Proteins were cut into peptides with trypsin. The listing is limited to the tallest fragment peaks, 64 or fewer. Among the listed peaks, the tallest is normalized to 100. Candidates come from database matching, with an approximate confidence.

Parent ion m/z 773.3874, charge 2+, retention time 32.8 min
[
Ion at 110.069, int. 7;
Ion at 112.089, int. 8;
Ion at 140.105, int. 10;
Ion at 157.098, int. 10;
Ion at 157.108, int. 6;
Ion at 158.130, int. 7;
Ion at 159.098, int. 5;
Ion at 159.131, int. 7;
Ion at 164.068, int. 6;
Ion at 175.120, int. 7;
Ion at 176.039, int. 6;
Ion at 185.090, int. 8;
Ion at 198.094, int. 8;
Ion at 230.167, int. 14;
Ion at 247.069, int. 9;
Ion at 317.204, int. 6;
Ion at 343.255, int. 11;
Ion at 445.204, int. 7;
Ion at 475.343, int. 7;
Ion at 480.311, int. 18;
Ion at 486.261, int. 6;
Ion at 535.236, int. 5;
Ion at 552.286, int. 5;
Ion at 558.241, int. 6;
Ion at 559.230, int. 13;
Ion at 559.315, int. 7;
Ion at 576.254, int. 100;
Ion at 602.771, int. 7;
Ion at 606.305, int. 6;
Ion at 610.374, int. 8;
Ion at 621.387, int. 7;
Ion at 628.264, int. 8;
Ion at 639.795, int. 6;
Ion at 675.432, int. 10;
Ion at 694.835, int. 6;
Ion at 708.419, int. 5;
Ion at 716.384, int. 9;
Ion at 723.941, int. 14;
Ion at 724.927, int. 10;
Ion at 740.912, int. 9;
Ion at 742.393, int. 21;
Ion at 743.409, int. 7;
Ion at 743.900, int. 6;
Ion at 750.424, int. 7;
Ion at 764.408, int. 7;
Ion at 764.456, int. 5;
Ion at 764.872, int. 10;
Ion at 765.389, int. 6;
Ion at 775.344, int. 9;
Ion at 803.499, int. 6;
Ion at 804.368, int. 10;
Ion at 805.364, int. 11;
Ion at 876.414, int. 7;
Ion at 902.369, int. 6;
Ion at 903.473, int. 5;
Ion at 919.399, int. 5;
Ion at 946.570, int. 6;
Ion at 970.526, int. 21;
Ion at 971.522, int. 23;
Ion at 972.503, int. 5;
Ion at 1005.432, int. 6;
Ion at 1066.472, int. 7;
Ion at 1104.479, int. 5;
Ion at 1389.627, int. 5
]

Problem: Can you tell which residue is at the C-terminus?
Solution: Arginine, symbol R.

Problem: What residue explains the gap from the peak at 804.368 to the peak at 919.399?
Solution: With a residue mass of 115.027, aspartate (D) matches the gap of 115.031.

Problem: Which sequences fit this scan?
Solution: (tmt)-IHFDIDPSC(cam)GR - 99%

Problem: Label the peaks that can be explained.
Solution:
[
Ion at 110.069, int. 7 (imm(H));
Ion at 112.089, int. 8 (?);
Ion at 140.105, int. 10 (?);
Ion at 157.098, int. 10 (?);
Ion at 157.108, int. 6 (y1-H2O);
Ion at 158.130, int. 7 (?);
Ion at 159.098, int. 5 (?);
Ion at 159.131, int. 7 (?);
Ion at 164.068, int. 6 (?);
Ion at 175.120, int. 7 (y1);
Ion at 176.039, int. 6 (?);
Ion at 185.090, int. 8 (?);
Ion at 198.094, int. 8 (?);
Ion at 230.167, int. 14 (?);
Ion at 247.069, int. 9 (?);
Ion at 317.204, int. 6 (?);
Ion at 343.255, int. 11 (b1);
Ion at 445.204, int. 7 (?);
Ion at 475.343, int. 7 (?);
Ion at 480.311, int. 18 (b2);
Ion at 486.261, int. 6 (?);
Ion at 535.236, int. 5 (?);
Ion at 552.286, int. 5 (?);
Ion at 558.241, int. 6 (y5-H2O);
Ion at 559.230, int. 13 (y5-NH3);
Ion at 559.315, int. 7 (?);
Ion at 576.254, int. 100 (y5);
Ion at 602.771, int. 7 (?);
Ion at 606.305, int. 6 (?);
Ion at 610.374, int. 8 (?);
Ion at 621.387, int. 7 (?);
Ion at 628.264, int. 8 (?);
Ion at 639.795, int. 6 (?);
Ion at 675.432, int. 10 (?);
Ion at 694.835, int. 6 (?);
Ion at 708.419, int. 5 (?);
Ion at 716.384, int. 9 (?);
Ion at 723.941, int. 14 (?);
Ion at 724.927, int. 10 (?);
Ion at 740.912, int. 9 (?);
Ion at 742.393, int. 21 (?);
Ion at 743.409, int. 7 (?);
Ion at 743.900, int. 6 (?);
Ion at 750.424, int. 7 (?);
Ion at 764.408, int. 7 (?);
Ion at 764.456, int. 5 (?);
Ion at 764.872, int. 10 (precursor-NH3++);
Ion at 765.389, int. 6 (?);
Ion at 775.344, int. 9 (?);
Ion at 803.499, int. 6 (?);
Ion at 804.368, int. 10 (y7);
Ion at 805.364, int. 11 (y7 13C);
Ion at 876.414, int. 7 (?);
Ion at 902.369, int. 6 (y8-NH3);
Ion at 903.473, int. 5 (?);
Ion at 919.399, int. 5 (y8);
Ion at 946.570, int. 6 (?);
Ion at 970.526, int. 21 (b6);
Ion at 971.522, int. 23 (b6 13C);
Ion at 972.503, int. 5 (?);
Ion at 1005.432, int. 6 (?);
Ion at 1066.472, int. 7 (y9);
Ion at 1104.479, int. 5 (?);
Ion at 1389.627, int. 5 (?)
]

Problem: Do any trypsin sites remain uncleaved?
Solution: None present.

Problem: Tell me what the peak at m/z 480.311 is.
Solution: m/z 480.311 represents b2, namely the first 2 residues (IH), charge 1+.

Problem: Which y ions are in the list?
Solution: y1, y5, y7, y8 and y9.

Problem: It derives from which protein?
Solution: DUF3707 domain-containing protein (HaLaN_06928, A0A699YMV1, Haematococcus lacustris), residues 6 to 16.